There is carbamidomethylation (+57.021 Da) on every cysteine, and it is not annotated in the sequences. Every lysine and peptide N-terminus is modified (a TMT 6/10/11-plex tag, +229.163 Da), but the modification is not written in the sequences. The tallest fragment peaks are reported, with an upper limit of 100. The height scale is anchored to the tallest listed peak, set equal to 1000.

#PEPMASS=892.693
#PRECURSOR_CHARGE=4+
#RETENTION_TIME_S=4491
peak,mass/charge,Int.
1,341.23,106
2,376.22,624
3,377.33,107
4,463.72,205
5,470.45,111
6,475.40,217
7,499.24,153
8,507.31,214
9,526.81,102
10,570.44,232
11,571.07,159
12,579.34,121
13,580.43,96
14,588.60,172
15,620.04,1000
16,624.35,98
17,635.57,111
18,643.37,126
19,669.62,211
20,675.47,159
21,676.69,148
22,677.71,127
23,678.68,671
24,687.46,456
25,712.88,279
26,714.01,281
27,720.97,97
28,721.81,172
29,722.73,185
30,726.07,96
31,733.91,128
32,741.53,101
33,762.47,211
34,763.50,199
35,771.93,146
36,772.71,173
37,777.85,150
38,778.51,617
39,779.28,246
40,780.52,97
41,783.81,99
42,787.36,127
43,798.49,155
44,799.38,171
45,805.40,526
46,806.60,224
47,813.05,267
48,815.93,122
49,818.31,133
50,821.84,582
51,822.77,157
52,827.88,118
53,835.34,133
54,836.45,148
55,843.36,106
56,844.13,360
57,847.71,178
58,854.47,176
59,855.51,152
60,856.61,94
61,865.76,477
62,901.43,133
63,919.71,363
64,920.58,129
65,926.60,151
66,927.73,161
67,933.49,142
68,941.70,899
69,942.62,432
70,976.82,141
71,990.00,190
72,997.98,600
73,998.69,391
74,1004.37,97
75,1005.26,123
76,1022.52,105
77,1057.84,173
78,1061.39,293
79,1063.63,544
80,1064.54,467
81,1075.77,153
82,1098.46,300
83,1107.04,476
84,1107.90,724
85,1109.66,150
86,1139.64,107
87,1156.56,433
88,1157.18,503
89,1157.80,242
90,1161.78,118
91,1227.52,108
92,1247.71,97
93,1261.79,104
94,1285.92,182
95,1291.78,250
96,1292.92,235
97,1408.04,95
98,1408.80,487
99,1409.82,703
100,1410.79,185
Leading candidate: VAESAPAASGSVVSMLDDGFEAWAANPSNMK (confidence 0.99)
PTMs: only the fixed ones
Matched intensity: 30%
Cleavages seen: 12 of 30
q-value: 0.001
Protein's organism: Pelagomonas calceolata
Measured neutral mass: 3566.743 Da
Order not fixed by the main ion series: V1-A5, P6-A8, S9-V12, D17-A22, W23-A25, P27-N29
What each peak is: y1 376.22, y2 507.31, y5 805.40, y6 919.71, y9 1247.71, y15 2+ 941.70, y16 2+ 997.98, y17 2+ 1063.63, y18 2+ 1107.04, y19 2+ 1156.56, b5 687.46, b8 926.60, b16 2+ 844.13, b11-H2O 1139.64, b15-H2O 2+ 778.51, b15 2+ or y5-H2O 787.36, b17 2+ or y6-H2O 901.43, y8 or b20 2+ 1061.39, y1 isotope 377.33, y6 isotope 920.58

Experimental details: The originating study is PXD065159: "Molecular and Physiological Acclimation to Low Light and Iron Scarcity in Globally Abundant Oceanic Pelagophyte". Sample species: Pelagomonas calceolata. Recorded for this sample: strain: CCMP1756; material: cells; medium: Aquil synthetic seawater; mixed conditions: iron replete, deplete and resupply at high and low light, day and night, plus pooled reference; fraction: 10. The protease used was trypsin. MS instrument: LTQ Orbitrap Velos | fragmentation: CID. Low-resolution MS/MS; allow 0.5 m/z on fragment masses.